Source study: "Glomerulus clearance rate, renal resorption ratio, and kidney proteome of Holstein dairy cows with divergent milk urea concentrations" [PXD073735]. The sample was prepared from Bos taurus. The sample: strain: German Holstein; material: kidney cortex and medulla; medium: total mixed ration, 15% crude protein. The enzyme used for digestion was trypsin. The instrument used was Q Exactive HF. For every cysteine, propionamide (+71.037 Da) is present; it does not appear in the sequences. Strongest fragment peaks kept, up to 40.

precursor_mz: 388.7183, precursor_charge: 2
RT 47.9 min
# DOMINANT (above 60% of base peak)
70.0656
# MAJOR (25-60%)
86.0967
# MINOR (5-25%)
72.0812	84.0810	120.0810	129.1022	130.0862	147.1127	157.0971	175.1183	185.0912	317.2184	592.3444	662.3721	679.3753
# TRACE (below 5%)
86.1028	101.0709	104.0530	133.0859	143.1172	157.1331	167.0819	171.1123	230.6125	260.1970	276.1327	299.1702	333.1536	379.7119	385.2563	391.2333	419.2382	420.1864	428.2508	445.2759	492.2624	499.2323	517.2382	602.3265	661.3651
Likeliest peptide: PSFQGLK (0.99)
Mods: none | Chemical formula: C36H57N9O10 | Calculated mass: 775.4228 Da | Intensity explained: 87% | Cleavages seen: 6 of 6 | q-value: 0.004 | Protein: N-acetylneuraminate lyase (NPL, Q29RY9) | Position in protein: 167-173 | Organism: Bos taurus | Neutral mass: 775.422 Da | Peptide ends: one end was not made by the enzyme
Fragment annotation: 70.07 is immonium P, 84.08 is immonium K-NH3, 86.10 is immonium L/I, 101.07 is immonium Q, 120.08 is immonium F, 129.10 is y1-H2O, 130.09 is y1-NH3, 143.12 is int. GL-CO, 147.11 is y1, 157.10 is a2, 167.08 is b2-H2O, 171.11 is int. GL, 185.09 is b2, 260.20 is y2, 276.13 is int. FQ, 299.17 is int. QGL, 317.22 is y3, 333.15 is int. FQG, 379.71 is precursor-H2O++, 420.19 is int. SFQG, 428.25 is y4-NH3, 445.28 is y4, 499.23 is b5-H2O, 517.24 is b5, 592.34 is y5, 661.37 is y6-H2O, 679.38 is y6